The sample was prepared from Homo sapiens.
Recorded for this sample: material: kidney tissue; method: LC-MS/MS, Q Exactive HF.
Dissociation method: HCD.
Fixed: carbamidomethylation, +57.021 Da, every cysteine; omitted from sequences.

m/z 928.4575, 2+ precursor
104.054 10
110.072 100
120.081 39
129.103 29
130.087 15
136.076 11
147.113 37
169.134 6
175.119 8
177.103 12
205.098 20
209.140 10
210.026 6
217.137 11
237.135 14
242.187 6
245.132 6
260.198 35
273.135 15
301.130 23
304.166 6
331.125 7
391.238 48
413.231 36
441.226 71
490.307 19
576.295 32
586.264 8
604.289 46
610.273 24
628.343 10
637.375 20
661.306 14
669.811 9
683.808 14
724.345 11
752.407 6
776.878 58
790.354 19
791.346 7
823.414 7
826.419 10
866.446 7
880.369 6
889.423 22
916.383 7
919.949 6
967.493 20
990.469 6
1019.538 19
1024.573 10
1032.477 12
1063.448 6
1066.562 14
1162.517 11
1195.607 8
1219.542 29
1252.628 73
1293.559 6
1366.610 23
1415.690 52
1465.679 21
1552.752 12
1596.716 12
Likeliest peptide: GFVHYGEVTNDFVMLK
Est. probability: 0.99
Competing matches: none close
Monoisotopic mass: 1854.8975 Da
Precursor mass error: +1.6 ppm
Intensity explained: 88%
Bonds covered: 14 of 15
From protein: Large ribosomal subunit protein uL3 (RPL3, P39023)
Position in protein: 319-334
Measured neutral mass: 1854.900 Da
Peak identities:
| m/z | ion |
|---|---|
| 147.113 | y1+ |
| 260.198 | y2+ |
| 391.238 | y3+ |
| 490.307 | y4+ |
| 637.375 | y5+ |
| 752.407 | y6+ |
| 866.446 | y7+ |
| 967.493 | y8+ |
| 1066.562 | y9+ |
| 1195.607 | y10+ |
| 1252.628 | y11+ |
| 1415.690 | y12+ |
| 1552.752 | y13+ |
| 776.878 | y13++ |
| 826.419 | y14++ |
| 205.098 | b2+ |
| 304.166 | b3+ |
| 441.226 | b4+ |
| 604.289 | b5+ |
| 661.306 | b6+ |
| 790.354 | b7+ |
| 889.423 | b8+ |
| 990.469 | b9+ |
| 1219.542 | b11+ |
| 610.273 | b11++ |
| 1366.610 | b12+ |
| 683.808 | b12++ |
| 1465.679 | b13+ |
| 1596.716 | b14+ |
| 129.103 | y1-H2O+ |
| 130.087 | y1-NH3+ |
| 242.187 | y2-H2O+ |
| 177.103 | a2+ |
| 413.231 | a4+ |
| 576.295 | a5+ |
| 919.949 | precursor-NH3++ |
| 209.140 | int. VH-CO |
| 217.137 | int. ML-CO |
| 237.135 | int. VH |
| 245.132 | int. ML |
| 273.135 | int. HY-CO |
| 301.130 | int. HY |
| 331.125 | int. TND |
| 104.054 | imm M |
| 110.072 | imm H |
| 120.081 | imm F |
| 136.076 | imm Y |